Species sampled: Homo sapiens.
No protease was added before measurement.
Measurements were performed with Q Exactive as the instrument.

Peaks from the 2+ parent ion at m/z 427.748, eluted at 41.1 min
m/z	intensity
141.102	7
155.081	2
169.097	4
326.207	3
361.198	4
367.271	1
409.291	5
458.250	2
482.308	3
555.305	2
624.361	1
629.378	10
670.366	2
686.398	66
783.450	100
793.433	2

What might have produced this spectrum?
APGFRPPL (99%)

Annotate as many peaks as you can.
mz,ion
326.207,y3
482.308,y4
629.378,y5
686.398,y6
783.450,y7
169.097,b2
141.102,a2
155.081,int. PG
361.198,int. GFR
458.250,int. PGFR
555.305,int. PGFRP